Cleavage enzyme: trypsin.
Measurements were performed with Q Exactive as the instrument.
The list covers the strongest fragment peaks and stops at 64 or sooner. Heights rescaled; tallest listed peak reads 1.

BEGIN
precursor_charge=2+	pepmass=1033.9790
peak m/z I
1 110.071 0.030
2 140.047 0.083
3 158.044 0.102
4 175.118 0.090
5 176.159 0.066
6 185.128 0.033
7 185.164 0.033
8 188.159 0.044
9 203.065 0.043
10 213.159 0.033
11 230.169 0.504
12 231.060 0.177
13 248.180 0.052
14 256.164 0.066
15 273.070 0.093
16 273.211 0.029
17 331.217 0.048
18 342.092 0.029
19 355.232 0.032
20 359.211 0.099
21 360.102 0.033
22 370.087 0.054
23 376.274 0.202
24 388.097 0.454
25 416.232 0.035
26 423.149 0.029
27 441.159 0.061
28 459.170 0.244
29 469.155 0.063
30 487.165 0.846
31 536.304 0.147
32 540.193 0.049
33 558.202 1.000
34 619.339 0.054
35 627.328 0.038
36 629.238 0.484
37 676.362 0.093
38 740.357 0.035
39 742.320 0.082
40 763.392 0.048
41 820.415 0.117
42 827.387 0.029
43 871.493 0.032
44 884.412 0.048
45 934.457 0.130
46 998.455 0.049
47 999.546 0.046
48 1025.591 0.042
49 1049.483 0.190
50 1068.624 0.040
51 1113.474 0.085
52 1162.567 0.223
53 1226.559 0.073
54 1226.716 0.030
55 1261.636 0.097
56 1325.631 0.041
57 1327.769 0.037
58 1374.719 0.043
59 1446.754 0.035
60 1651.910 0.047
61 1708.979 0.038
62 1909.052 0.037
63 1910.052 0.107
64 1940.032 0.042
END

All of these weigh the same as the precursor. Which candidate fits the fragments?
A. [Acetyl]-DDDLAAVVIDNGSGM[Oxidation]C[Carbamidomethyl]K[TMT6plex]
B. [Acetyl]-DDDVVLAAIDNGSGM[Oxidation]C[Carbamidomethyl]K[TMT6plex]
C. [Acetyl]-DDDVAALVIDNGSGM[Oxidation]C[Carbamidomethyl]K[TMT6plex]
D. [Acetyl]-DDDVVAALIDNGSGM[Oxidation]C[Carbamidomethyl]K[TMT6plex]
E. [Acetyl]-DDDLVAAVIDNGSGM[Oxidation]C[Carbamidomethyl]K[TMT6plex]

[Acetyl]-DDDVAALVIDNGSGM[Oxidation]C[Carbamidomethyl]K[TMT6plex] (C).

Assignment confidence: almost certain
Fragment ions: 376.274 = y1; 536.304 = y2; 740.357 = y4; 827.387 = y5; 884.412 = y6; 998.455 = y7; 1113.474 = y8; 1226.559 = y9; 1325.631 = y10; 158.044 = b1; 273.070 = b2; 388.097 = b3; 487.165 = b4; 558.202 = b5; 629.238 = b6; 742.320 = b7; 619.339 = y3-CH4SO; 676.362 = y4-CH4SO; 763.392 = y5-CH4SO; 820.415 = y6-CH4SO; 934.457 = y7-CH4SO; 1049.483 = y8-CH4SO; 1162.567 = y9-CH4SO; 1261.636 = y10-CH4SO; 1374.719 = y11-CH4SO; 370.087 = b3-H2O; 469.155 = b4-H2O; 540.193 = b5-H2O; 360.102 = a3; 459.170 = a4; 185.128 = internal-AL; 185.164 = internal-LV-CO; 203.065 = internal-DD-CO; 213.159 = internal-LV; 231.060 = internal-DD; 256.164 = internal-AAL; 355.232 = internal-VAAL; 230.169 = intact tag